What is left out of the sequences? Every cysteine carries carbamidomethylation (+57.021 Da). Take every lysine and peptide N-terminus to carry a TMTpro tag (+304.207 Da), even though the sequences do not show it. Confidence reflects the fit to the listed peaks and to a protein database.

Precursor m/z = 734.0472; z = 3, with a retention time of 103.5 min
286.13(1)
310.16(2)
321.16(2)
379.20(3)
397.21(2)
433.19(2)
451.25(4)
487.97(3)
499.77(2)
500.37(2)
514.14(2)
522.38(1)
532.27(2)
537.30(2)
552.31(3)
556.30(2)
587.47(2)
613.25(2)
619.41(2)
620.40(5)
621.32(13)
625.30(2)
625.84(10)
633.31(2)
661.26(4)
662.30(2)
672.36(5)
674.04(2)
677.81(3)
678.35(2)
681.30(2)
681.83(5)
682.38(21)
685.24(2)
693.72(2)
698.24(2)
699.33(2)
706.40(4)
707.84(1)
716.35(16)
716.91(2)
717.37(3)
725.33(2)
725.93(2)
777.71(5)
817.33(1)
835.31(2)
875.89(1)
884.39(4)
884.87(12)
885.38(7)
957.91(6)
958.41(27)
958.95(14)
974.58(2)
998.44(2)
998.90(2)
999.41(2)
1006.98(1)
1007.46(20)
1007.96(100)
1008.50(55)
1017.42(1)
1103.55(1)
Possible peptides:
1. FDNGFILDGAQADVFVPA - probable, 90%
Modified residues: only the fixed ones; Chemical formula: C96[13C]7H151N21[15N]2O30; Mass error: +1.1 ppm; Explained intensity: 35%; Bonds covered: 5 of 17; Protein's organism: Streptomyces formicae; Residues whose order the peaks leave open: F1-F5, I6-A10, Q11-V14, P17-A18
Fragment matches: b10++ (677.81), b14++ (884.87), b5+ (885.38), b15++ (958.41), b16++ (1007.96)

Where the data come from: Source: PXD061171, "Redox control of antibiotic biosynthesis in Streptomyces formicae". Derived from Streptomyces formicae. Recorded for this sample: material: whole-cell biomass; medium: SFM agar; time: 5 days growth. The digesting enzyme was trypsin. Fragment spectra were generated by CID and measured on Orbitrap Eclipse. MS2 resolution: low (0.5 m/z tolerance).